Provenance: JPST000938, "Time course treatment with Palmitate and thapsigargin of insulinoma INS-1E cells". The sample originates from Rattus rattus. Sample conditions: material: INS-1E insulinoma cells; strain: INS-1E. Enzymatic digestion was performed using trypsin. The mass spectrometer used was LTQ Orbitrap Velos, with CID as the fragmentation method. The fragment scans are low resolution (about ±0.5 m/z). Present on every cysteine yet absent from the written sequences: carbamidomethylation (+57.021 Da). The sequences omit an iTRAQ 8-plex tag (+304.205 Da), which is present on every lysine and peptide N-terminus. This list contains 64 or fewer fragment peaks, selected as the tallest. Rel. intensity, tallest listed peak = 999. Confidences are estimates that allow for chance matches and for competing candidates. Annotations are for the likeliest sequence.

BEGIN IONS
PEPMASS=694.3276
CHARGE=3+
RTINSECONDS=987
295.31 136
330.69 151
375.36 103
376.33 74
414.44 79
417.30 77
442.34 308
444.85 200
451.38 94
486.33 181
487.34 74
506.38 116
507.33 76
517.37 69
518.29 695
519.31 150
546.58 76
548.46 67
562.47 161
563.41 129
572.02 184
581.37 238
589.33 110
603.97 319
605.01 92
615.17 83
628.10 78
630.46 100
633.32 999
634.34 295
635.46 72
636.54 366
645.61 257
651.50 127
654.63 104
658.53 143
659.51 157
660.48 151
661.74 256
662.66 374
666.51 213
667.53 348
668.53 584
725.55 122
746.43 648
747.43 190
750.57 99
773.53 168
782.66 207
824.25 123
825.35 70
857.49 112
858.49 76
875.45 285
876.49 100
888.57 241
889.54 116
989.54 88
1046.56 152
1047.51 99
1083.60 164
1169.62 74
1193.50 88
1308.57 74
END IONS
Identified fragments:
- y3 +QNR, 417.30
- y4 +T, 518.29
- y5 +D, 633.32
- y6 +I, 746.43
- y7 +E, 875.45
- y8 +N, 989.54
- y9 +G, 1046.56
- y10 +M[Oxidation], 1193.50
- y11 +D, 1308.57
- b1 +H, 442.34
- b2 +M[Oxidation], 589.33
- b2²⁺, 295.31
- b3²⁺ +A, 330.69
- b5²⁺ +LD, 444.85
- b8²⁺ +M[Oxidation]GN, 603.97
- b9²⁺ +E, 668.53
- b11²⁺ +ID, 782.66
- y7-H2O, 857.49
- y8-H2O²⁺, 486.33
- b9-H2O²⁺, 659.51
- a1, 414.44
- b4 or b11-H2O²⁺, 773.53
- y4 iso1, 519.31
- y5 iso1, 634.34
- y6 iso1, 747.43
- y7 iso1, 876.49
- y9 iso1, 1047.51
Candidates, best first: {"HM[Oxidation]ALDM[Oxidation]GNEIDTQNR": 0.99}
PTMs: oxidation on M2 and oxidation on M6; Precursor error: -0.5 ppm; Intensity explained: 56%; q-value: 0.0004; Protein: Synaptosomal-associated protein 25 (Snap25, P60881); Position in protein: 162-176; Order taken from the database: Q13-R15